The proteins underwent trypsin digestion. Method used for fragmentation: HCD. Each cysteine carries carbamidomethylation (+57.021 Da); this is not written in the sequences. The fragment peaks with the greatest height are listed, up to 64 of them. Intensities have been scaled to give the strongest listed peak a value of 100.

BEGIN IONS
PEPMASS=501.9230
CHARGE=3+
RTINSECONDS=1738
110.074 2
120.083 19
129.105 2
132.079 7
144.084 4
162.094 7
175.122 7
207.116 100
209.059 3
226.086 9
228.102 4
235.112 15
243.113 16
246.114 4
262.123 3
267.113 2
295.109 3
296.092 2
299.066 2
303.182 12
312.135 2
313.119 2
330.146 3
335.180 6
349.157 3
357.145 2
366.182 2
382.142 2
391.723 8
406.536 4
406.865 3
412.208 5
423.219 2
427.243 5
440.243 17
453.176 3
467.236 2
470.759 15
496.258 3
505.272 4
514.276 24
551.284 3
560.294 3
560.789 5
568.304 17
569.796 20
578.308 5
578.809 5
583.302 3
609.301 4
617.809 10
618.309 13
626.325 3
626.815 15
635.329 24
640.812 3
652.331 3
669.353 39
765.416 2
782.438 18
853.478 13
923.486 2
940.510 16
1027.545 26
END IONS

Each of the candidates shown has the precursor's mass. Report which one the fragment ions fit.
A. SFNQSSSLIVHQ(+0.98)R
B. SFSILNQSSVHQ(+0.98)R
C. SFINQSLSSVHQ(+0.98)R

SFNQSSSLIVHQ(+0.98)R, choice A.

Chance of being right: 98%
Marked peaks:
110.074: immonium H
120.083: immonium F
175.122: y1
207.116: a2
235.112: b2
349.157: b3
427.243: y7++
470.759: y8++
505.272: y9-H2O++
514.276: y9++
569.796: y10-NH3++
578.308: y10++
578.809: y10++ isotope
626.325: y11-H2O++
626.815: y11-NH3++
635.329: y11++
853.478: y7
923.486: y8-NH3
940.510: y8
1027.545: y9